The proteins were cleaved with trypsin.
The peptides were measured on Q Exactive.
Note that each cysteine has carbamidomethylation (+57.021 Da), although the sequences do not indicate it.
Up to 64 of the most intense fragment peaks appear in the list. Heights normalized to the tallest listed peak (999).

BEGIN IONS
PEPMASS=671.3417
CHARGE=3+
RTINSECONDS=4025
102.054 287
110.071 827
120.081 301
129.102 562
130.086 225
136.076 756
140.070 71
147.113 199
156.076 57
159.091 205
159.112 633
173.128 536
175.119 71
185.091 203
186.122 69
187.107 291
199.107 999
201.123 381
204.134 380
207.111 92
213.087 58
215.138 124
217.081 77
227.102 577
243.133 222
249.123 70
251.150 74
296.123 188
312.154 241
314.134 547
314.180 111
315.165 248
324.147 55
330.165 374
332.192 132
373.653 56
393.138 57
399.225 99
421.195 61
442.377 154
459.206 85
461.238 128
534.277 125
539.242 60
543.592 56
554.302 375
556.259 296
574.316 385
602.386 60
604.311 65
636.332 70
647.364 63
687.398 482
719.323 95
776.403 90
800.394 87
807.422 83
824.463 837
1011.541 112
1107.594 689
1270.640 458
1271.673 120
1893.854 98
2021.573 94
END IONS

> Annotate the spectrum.
147.11 -> y1 +K, 204.13 -> y2 +G, 332.19 -> y3 +Q, 461.24 -> y4 +E, 574.32 -> y5 +L, 687.40 -> y6 +L, 824.46 -> y7 +H, 1107.59 -> y9 +PW, 554.30 -> y9++, 1270.64 -> y10 +Y, 187.11 -> b2 +VS, 776.40 -> b13++, 129.10 -> y1-H2O, 130.09 -> y1-NH3, 186.12 -> y2-H2O, 314.18 -> y3-H2O, 315.17 -> y3-NH3, 807.42 -> y7-NH3, 159.11 -> a2, 173.13 -> int SL-CO, 185.09 -> int SP, 199.11 -> int PE-CO, 201.12 -> int SL, 215.14 -> int LE-CO, 217.08 -> int ES, 227.10 -> int PE, 243.13 -> int LE, 251.15 -> int HL, 296.12 -> int SPE-H2O, 312.15 -> int ESL-H2O, 314.13 -> int SPE, 324.15 -> int WH, 330.17 -> int ESL, 421.20 -> int PWH, 459.21 -> int ESLE, 556.26 -> int PESLE, 647.36 -> int PWHLL, 719.32 -> int PESLEY, 102.05 -> imm E, 110.07 -> imm H, 136.08 -> imm Y, 159.09 -> imm W

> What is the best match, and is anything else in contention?
#1 VSPESLEYPWHLLEQGK 99%

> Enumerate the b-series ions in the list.
b2 and b13.

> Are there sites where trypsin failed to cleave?
None were missed.